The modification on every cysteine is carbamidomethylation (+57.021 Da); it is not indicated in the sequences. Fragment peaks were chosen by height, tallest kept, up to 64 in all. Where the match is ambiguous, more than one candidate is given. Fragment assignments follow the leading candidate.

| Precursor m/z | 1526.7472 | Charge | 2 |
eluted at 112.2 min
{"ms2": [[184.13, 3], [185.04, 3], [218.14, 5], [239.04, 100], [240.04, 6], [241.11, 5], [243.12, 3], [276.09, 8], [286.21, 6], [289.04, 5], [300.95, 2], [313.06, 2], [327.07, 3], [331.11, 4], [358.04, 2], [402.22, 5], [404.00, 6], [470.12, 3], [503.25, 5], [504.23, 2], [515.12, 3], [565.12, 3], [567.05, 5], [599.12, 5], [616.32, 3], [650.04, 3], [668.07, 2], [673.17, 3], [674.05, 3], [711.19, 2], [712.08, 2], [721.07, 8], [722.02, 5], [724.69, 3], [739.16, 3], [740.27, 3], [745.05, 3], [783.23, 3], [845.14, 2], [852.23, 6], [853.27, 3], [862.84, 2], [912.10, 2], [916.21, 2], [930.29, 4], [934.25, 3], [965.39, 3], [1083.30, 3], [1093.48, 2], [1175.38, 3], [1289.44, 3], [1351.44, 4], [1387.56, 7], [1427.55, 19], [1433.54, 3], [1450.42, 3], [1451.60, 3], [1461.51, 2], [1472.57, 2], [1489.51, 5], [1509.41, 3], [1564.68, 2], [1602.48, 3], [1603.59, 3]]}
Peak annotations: b6-H2O 721.07; b2 276.09; b3 404.00; b7 852.23; b4 567.05; y5 503.25; y14 1489.51; y4 402.22; y2 218.14; y9 930.29; y3 331.11; y12 1289.44; b6 739.16; y6 616.32; b12+i 1451.60; b5-H2O 650.04; b7+i 853.27; b8 965.39; b12 1450.42; b12-NH3 1433.54; y5+i 504.23; y14-NH3 1472.57; y3-H2O 313.06; b5 668.07; a6 711.19
Hits: {"DCQYTALLEDKILAEDEDGNE[+14.0157]ITALAK": "doubtful", "DCQYTALLEDKILAEDE[+14.0157]DGNEITALAK": "doubtful", "DCQYTALLEDKILAED[+14.0157]EDGNEITALAK": "doubtful", "DCQYTALLEDKILAEDED[+14.0157]GNEITALAK": "doubtful"}
Precursor neutral mass: 3051.480 Da

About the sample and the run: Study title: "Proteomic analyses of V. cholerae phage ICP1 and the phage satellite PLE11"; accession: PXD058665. Species listed for the study: Vibrio cholerae O1 biovar El Tor str. N16961 and Vibrio phage ICP1_2006_E. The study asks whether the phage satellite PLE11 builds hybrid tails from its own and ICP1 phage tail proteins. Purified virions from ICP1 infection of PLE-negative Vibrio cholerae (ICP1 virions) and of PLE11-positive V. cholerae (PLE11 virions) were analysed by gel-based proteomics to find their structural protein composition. Recorded for this sample: strain: ICP1_2006_Dha_E deltaCRISPR deltacas2-3; material: purified ICP1 virions; genotype: PLE-negative host; treatment: infection with ICP1_2006_Dha_E deltaCRISPR deltacas2-3 at MOI 2.5. For digestion, trypsin was used. The mass spectrometer used was Orbitrap Fusion Lumos, with HCD as the fragmentation method. Fragment m/z values are accurate only to about 0.5.